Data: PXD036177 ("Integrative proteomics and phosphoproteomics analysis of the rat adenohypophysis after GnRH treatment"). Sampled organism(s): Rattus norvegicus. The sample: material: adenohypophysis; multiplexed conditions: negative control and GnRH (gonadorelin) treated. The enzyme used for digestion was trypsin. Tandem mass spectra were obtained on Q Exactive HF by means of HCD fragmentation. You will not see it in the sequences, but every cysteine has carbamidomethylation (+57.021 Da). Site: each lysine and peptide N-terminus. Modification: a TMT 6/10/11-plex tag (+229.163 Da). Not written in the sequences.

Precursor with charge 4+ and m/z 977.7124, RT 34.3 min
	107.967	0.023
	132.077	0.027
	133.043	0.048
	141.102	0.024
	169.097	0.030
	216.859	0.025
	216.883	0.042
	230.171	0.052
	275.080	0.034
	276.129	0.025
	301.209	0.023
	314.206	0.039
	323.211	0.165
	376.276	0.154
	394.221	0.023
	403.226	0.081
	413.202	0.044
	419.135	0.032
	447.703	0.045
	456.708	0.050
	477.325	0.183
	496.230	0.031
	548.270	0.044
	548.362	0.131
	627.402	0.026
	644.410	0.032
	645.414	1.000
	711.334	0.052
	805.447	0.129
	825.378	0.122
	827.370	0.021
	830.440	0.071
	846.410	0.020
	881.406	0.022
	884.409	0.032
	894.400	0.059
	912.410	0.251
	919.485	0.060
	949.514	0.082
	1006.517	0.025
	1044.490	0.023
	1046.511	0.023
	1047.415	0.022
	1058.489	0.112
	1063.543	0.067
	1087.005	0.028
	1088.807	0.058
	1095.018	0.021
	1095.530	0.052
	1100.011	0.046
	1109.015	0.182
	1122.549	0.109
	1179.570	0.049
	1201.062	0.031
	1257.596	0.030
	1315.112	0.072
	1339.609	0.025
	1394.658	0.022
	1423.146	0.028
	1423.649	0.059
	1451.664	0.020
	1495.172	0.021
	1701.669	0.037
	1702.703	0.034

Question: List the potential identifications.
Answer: ASCYNSPLGCCSDGKTPSLDSEGSNCPATK (99%)

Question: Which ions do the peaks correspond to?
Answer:
133.043 → imm C(cam)
141.102 → internal PA-28
169.097 → internal PA
230.171 → whole tag
275.080 → internal NC
301.209 → b1
314.206 → y4-18^2+
323.211 → y4^2+
376.276 → y1
394.221 → y5-18^2+
403.226 → y5^2+
413.202 → internal PSLD
419.135 → internal GSNC
477.325 → y2
548.270 → b3
548.362 → y3
627.402 → y4-18
645.414 → y4
711.334 → b4
805.447 → y5
825.378 → b5
846.410 → y14^2+
884.409 → a6
894.400 → b6-18
912.410 → b6
919.485 → y6
1006.517 → y7
1046.511 → y8-17
1058.489 → b15^2+
1063.543 → y8
1100.011 → b16-18^2+
1109.015 → b16^2+
1122.549 → b8
1179.570 → b9
1201.062 → b18^2+
1257.596 → b19^2+
1315.112 → b20^2+
1339.609 → b10
1394.658 → y11
1423.146 → b22^2+
1423.649 → b22^2+ isotope
1451.664 → b23^2+
1495.172 → b24^2+